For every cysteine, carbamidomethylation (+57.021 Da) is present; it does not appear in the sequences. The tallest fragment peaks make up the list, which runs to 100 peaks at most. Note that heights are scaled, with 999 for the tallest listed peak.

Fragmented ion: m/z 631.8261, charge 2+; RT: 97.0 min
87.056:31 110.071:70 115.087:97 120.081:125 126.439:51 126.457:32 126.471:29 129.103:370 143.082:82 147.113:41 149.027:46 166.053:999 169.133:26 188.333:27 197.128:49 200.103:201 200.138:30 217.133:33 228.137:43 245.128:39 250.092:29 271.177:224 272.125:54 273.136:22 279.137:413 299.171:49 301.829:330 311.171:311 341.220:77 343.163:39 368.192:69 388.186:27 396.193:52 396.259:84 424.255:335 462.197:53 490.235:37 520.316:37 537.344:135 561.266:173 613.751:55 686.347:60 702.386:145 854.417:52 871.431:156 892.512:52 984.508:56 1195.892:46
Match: AAGVDFPVNLLM[Oxidation]
Assignment confidence: 99%
Molecular formula: C57H91N13O17S | Calculated monoisotopic mass: 1261.6377 Da | Precursor error: -0.0 ppm | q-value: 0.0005 | Source protein: Peptidase M20 dimerisation domain-containing protein (SMACR_06937, A0A8S8ZS56) | Position in protein: 205-216 | Taxon: Sordaria macrospora | Precursor neutral mass: 1261.638 Da | Specificity: one end was not made by the enzyme | Stretches of unproven order: D5-F6, P7-N9
Peak labels: 87.056 -> N immonium, 115.087 -> a2, 120.081 -> F immonium, 143.082 -> b2, 166.053 -> y1, 169.133 -> int PV-28, 197.128 -> int PV, 200.103 -> b3, 217.133 -> int FP-28, 245.128 -> int FP, 271.177 -> a4, 272.125 -> int GVD, 279.137 -> y2, 299.171 -> b4, 311.171 -> int PVN, 341.220 -> int NLL, 343.163 -> int AGVD, 424.255 -> int PVNL, 561.266 -> b6, 702.386 -> y6, 871.431 -> b9, 984.508 -> b10

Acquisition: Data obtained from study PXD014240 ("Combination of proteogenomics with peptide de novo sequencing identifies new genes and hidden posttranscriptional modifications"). Taxon: Sordaria macrospora. Conditions of this sample: strain: R19027 (wild type); genotype: wild type; genome: PRJNA391581; material: mycelium; time: 7 days; medium: BMM liquid medium; method: trypsin digestion, pH 8. Cleaved with trypsin.